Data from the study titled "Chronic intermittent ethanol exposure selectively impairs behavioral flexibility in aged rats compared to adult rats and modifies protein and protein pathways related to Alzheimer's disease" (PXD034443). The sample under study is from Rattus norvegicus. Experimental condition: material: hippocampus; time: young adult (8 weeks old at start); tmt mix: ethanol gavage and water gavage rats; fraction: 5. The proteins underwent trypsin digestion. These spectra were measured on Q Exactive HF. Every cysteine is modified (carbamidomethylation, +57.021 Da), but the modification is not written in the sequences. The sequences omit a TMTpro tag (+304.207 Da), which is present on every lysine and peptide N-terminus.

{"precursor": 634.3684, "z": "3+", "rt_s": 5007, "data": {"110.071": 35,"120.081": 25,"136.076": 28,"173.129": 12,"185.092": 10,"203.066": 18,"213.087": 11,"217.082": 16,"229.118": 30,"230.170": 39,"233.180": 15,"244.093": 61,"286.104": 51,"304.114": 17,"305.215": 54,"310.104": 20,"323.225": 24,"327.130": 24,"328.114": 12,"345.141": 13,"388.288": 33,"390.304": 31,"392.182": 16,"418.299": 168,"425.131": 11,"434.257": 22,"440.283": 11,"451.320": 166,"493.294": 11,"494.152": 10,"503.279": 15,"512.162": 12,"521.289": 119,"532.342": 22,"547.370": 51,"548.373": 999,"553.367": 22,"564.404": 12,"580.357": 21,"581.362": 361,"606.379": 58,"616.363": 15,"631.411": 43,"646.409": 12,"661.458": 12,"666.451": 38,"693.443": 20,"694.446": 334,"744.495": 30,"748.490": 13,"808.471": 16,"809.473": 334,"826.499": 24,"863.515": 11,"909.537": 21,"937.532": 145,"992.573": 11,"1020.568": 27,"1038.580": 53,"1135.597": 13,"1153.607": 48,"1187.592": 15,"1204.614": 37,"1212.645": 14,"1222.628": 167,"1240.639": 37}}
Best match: LYIDQTDSIPK
Assignment confidence: almost certain
Close rivals: none close
Monoisotopic mass: 1900.0803 Da
Precursor mass error: +1.6 ppm
From protein: Vascular cell adhesion protein 1 (Vcam1, P29534)
Taxon: Rattus norvegicus
Stretches of unproven order: none
Assignments: 136.076 is Y immonium, 203.066 is int DS, 217.082 is int TD, 229.118 is int ID, 244.093 is int DQ, 286.104 is int TDS-H2O, 304.114 is int TDS, 305.215 is cleaved tag, 327.130 is int DQT-H2O, 345.141 is int DQT, 390.304 is a1, 392.182 is int YID, 418.299 is b1, 451.320 is y1, 548.373 is y2, 553.367 is a2, 581.362 is b2, 661.458 is y3, 666.451 is a3, 694.446 is b3, 748.490 is y4, 809.473 is b4, 863.515 is y5, 909.537 is a5, 937.532 is b5, 1020.568 is b6-H2O, 1038.580 is b6, 1135.597 is b7-H2O, 1153.607 is b7, 1212.645 is a8, 1222.628 is b8-H2O, 1240.639 is b8